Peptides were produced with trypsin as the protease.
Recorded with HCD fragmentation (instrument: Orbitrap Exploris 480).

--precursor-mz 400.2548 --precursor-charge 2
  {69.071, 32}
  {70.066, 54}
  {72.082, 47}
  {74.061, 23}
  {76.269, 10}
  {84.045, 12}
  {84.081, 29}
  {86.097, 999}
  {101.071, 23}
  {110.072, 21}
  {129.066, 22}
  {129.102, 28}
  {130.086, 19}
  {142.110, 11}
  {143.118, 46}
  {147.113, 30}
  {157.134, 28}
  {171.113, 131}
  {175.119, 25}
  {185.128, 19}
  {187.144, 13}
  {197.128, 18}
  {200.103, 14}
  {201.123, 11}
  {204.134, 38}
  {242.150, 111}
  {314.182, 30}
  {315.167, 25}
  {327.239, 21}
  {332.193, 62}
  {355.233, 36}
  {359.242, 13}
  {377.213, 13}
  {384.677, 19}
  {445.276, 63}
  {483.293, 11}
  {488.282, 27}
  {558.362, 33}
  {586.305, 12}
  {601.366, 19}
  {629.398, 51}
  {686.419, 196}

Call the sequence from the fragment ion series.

The neutral mass of the precursor (m/z 400.2548, 2+) is 798.495 Da.

The y ions, taken from the C-terminus, build up from water plus a proton (19.018):
y1 147.113: +128.095 = K
y2 204.134: +57.021 = G
y3 332.193: +128.059 = Q
y4 445.276: +113.083 = L/I
y5 558.362: +113.086 = L/I
y6 629.398: +71.036 = A
y7 686.419: +57.021 = G
What remains between the final y ion and the whole peptide (MH+)? 113.08 = L/I

From the N-terminus, the b series, with one proton (1.007) as its origin:
b2 171.113: +170.106 = perhaps A + V, or G + L/I (order unknown)
b3 242.150: +71.037 = A
b4 355.233: +113.083 = L/I

The spectrum matches IGALLQGK, whose calculated mass is 798.496 Da. The ladders do not distinguish L from I.

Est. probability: 99%
Peak annotations:
147.113  y1
204.134  y2
332.193  y3
445.276  y4
558.362  y5
629.398  y6
686.419  y7
171.113  b2
242.150  b3
355.233  b4
129.102  y1-H2O
130.086  y1-NH3
314.182  y3-H2O
315.167  y3-NH3
143.118  a2
327.239  a4
129.066  int. GA
157.134  int. AL-CO
185.128  int. AL
84.045  Q-NH3 immonium
84.081  K-NH3 immonium
86.097  L/I immonium
101.071  Q immonium